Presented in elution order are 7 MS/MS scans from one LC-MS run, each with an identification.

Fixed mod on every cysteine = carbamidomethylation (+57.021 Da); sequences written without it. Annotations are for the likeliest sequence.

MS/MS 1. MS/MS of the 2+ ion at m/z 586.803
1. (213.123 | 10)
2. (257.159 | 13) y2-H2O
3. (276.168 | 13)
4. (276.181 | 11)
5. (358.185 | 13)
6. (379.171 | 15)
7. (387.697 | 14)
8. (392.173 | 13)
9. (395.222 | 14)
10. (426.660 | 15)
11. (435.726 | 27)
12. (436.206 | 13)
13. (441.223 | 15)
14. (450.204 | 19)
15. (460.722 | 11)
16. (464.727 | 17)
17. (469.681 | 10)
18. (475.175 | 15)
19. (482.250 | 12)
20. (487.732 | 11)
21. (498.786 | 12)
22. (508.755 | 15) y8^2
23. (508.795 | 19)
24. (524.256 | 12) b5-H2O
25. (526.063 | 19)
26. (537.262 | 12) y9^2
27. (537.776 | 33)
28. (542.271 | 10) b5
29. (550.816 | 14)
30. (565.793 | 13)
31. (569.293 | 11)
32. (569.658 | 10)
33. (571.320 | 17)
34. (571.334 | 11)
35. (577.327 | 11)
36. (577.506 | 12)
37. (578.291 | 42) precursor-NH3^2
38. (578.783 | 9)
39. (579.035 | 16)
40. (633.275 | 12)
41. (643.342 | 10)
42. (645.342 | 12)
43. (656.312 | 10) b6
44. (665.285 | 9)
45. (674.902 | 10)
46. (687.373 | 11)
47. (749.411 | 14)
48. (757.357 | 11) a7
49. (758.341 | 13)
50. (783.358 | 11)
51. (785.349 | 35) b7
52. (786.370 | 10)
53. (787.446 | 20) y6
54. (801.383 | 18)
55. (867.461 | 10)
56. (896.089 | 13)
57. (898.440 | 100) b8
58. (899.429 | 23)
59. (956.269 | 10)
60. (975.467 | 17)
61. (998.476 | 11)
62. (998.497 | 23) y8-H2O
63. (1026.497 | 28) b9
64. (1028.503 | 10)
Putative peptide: VGNDRNELQK
Confidence: 0.99
Calculated monoisotopic mass: 1171.5945 Da
Intensity explained: 32%
Neutral mass: 1171.591 Da

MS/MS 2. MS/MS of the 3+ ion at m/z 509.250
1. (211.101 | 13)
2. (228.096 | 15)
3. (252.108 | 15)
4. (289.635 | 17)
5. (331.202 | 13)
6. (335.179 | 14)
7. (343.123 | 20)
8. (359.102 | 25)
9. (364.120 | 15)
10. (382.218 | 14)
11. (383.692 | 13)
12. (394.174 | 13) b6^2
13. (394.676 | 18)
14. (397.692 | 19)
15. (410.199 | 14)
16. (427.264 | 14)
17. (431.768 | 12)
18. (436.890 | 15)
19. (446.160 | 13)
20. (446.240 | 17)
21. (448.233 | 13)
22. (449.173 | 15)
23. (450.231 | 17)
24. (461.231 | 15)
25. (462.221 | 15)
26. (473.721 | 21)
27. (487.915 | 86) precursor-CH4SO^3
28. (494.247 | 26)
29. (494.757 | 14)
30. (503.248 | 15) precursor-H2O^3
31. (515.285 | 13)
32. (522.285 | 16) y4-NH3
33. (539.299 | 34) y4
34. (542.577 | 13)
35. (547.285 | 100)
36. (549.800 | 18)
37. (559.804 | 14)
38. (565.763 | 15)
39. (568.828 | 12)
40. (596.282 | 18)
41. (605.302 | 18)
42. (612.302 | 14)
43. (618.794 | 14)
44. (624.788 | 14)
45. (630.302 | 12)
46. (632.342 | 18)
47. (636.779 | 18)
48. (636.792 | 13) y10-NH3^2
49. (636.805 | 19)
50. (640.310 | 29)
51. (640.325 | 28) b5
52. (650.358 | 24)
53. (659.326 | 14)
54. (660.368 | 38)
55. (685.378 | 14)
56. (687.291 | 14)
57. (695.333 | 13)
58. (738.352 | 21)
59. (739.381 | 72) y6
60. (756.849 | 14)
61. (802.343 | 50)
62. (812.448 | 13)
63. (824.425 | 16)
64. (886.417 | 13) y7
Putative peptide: HVQQFM(ox)AENHLR
Confidence: 0.90
Calculated monoisotopic mass: 1524.7256 Da
Intensity explained: 22%
Neutral mass: 1524.728 Da

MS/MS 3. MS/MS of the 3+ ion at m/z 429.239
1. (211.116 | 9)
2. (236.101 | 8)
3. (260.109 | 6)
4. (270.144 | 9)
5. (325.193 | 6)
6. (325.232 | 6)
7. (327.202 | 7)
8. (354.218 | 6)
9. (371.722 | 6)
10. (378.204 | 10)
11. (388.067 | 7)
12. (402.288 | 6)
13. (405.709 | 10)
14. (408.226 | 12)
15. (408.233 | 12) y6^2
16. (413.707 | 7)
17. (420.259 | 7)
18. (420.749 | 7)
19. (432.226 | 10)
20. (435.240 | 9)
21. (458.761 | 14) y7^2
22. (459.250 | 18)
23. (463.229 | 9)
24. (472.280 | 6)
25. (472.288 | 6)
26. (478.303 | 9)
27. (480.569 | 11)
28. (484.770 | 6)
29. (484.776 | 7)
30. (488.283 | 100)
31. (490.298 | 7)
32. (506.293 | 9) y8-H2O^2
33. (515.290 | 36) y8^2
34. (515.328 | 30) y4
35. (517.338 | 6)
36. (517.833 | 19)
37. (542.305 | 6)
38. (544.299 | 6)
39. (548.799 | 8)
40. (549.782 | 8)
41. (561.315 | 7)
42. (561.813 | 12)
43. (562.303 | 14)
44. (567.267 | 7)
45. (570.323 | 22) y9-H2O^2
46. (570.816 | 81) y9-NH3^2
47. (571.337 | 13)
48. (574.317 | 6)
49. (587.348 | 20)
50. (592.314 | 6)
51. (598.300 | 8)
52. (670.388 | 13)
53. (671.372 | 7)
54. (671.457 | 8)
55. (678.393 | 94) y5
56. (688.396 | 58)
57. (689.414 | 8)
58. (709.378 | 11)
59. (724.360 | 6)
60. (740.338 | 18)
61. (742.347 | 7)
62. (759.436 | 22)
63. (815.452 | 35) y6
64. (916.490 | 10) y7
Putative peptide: GAQLTHYNIIR
Confidence: 0.98
Calculated monoisotopic mass: 1284.6939 Da
Intensity explained: 35%
Neutral mass: 1284.695 Da

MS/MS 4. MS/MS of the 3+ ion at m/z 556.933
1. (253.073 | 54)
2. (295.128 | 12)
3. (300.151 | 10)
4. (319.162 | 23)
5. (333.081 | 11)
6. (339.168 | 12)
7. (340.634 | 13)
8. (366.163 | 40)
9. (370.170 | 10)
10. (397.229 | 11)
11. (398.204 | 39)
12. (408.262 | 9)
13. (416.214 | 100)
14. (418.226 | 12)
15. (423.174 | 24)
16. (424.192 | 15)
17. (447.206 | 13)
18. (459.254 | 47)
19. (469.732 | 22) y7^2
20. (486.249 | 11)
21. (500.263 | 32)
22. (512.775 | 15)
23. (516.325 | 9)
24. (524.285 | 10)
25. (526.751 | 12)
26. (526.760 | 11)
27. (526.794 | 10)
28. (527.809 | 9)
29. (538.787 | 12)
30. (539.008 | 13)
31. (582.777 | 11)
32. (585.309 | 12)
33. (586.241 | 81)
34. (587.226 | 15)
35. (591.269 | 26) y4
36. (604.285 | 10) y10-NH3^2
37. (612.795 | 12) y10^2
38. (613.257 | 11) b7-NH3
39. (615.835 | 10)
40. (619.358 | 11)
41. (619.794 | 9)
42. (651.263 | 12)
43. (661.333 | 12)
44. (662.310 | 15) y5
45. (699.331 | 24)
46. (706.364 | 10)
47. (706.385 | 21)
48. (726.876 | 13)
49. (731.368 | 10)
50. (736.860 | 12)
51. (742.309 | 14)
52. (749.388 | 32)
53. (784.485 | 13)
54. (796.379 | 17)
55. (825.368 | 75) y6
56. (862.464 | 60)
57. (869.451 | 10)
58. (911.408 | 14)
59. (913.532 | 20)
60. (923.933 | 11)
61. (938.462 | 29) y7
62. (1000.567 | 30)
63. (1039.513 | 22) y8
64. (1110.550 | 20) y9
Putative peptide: NSTAANATIYAFCHK
Confidence: 0.99
Calculated monoisotopic mass: 1667.7726 Da
Intensity explained: 18%
Neutral mass: 1667.777 Da

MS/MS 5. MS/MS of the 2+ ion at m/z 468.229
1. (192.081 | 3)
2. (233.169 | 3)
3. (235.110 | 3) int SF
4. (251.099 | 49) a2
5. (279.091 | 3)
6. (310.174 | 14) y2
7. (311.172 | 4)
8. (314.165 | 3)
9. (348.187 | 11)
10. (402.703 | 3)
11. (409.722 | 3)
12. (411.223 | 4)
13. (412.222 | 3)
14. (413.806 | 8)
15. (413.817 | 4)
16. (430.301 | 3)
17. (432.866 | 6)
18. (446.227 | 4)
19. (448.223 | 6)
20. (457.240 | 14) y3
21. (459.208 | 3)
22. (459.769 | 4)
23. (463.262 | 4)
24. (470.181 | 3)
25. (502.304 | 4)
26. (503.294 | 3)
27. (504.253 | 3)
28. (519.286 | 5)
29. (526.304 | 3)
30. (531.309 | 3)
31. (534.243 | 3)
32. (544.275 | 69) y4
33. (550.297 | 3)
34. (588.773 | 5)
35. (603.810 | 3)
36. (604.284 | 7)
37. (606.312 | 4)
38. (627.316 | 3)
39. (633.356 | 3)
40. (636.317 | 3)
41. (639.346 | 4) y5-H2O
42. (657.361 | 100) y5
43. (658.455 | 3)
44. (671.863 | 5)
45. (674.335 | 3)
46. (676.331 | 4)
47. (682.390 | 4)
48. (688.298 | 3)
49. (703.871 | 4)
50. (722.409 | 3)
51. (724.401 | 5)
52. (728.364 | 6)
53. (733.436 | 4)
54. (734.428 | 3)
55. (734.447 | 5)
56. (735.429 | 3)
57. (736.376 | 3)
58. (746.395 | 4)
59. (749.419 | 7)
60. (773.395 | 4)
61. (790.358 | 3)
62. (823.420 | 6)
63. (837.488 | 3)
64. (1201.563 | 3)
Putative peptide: DYLSFYK
Confidence: 0.90
Calculated monoisotopic mass: 934.4436 Da
Intensity explained: 53%
Neutral mass: 934.443 Da

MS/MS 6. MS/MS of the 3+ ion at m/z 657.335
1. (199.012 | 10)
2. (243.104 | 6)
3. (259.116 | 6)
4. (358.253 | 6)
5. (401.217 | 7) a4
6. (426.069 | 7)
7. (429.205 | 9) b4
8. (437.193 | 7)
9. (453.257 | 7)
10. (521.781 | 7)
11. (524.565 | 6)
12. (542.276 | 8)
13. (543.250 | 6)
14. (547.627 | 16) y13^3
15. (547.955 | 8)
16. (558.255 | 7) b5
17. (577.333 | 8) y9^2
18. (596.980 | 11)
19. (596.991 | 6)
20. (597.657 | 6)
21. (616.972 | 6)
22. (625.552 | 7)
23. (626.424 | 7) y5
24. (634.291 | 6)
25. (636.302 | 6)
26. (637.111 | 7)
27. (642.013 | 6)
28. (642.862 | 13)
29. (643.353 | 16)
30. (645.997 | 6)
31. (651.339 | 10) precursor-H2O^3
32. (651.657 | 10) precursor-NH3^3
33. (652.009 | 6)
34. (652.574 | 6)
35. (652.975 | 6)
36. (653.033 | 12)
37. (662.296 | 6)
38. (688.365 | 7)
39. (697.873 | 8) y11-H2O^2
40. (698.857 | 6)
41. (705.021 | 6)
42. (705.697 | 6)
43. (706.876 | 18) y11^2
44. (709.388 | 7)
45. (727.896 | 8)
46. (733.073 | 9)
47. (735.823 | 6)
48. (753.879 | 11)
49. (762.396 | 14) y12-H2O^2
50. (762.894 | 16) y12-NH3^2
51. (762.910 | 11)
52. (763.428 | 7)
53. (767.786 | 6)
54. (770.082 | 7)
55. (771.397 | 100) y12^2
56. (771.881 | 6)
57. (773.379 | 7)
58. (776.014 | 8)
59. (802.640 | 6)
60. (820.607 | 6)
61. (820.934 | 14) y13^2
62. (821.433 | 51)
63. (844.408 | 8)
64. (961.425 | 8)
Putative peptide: (pyro)-QAFVEQMNHEFIRPLK
Confidence: 0.90
Calculated monoisotopic mass: 1968.9880 Da
Intensity explained: 37%
Neutral mass: 1968.983 Da

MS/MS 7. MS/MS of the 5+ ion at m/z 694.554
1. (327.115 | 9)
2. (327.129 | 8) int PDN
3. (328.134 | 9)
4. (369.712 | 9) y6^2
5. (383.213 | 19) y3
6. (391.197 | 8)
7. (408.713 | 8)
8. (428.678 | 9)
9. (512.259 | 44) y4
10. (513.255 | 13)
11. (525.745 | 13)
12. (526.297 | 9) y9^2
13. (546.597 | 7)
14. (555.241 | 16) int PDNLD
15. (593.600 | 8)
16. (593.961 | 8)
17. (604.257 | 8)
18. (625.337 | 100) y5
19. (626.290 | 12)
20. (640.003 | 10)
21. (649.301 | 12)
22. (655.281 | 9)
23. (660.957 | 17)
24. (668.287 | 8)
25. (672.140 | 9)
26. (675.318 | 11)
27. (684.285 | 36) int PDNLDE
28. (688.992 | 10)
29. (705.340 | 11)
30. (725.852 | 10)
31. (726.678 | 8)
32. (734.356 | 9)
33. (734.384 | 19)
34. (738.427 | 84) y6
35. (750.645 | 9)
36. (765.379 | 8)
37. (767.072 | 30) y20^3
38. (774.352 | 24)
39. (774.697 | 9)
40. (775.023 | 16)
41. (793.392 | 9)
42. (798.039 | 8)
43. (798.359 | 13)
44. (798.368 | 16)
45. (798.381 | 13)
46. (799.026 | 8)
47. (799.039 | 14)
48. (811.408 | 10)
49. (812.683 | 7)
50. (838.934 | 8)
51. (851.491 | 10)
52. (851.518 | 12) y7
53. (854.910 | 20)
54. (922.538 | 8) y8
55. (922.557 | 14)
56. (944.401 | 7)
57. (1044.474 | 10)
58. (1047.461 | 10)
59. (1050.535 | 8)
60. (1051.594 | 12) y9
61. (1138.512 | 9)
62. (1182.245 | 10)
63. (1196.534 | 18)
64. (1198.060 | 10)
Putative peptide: LIPDNLDEPYVVQTHCHSSIVEAILIEAHR
Confidence: 0.90
Calculated monoisotopic mass: 3467.7507 Da
Intensity explained: 41%
Neutral mass: 3467.734 Da

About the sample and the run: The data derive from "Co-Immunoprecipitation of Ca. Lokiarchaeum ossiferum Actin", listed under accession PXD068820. Sample: Candidatus Lokiarchaeum ossiferum. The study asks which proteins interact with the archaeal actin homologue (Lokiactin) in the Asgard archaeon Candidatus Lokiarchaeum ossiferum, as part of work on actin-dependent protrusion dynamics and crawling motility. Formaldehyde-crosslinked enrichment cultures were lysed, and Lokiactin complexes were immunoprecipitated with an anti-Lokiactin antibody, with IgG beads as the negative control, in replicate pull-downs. Conditions of this sample: material: formaldehyde-crosslinked cell lysate; treatment: anti-Lokiactin antibody pull-down; extract: immunoprecipitation, on-bead digest. Proteolytic enzyme: trypsin. Instrument of acquisition: timsTOF HT.